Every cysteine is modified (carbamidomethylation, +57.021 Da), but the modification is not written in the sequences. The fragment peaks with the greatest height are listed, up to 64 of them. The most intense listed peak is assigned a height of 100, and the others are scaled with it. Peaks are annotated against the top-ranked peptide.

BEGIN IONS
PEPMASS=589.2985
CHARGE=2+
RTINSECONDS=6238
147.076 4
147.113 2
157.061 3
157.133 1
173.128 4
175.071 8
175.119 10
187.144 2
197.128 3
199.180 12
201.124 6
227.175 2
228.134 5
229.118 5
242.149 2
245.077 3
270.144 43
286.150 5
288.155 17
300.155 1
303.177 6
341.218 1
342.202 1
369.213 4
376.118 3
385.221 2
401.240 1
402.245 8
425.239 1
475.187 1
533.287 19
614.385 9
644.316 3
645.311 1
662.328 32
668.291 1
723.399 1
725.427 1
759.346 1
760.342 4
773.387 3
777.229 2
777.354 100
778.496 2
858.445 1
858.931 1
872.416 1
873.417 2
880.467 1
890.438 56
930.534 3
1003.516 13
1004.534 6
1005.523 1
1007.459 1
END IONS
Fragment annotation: a2 147.076, b2-H2O 157.061, internal SL-CO 173.128, b2 175.071, y1 175.119, internal LI-CO 199.180, internal SL 201.124, internal LI 227.175, internal VQ 228.134, internal ID 229.118, internal DE 245.077, b3-H2O 270.144, y2-NH3 286.150, b3 288.155, y2 303.177, internal LID 342.202, internal DEM 376.118, y3-NH3 385.221, b4 401.240, y3 402.245, internal DEMV 475.187, y4 533.287, y5-H2O 644.316, b6 645.311, y5 662.328, y6-H2O 759.346, y6 777.354, y7-NH3 873.417, y7 890.438, y8 1003.516
Suggested sequence: SSLIDEMVQR [very high, 99%]
Elemental formula: C48H84N14O18S
Calculated mass: 1176.5809 Da
Explained intensity: 87%
Cleavages seen: 8 of 9
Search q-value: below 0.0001
Precursor neutral mass: 1176.582 Da
Stretches of unproven order: none

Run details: Sample conditions: organism: Bdellovibrio bacteriovorus; material: cells; extract: whole cell extract; method: Q Exactive, HCD, 120 min gradient. The peptides result from digestion with trypsin. The method of fragmentation was HCD.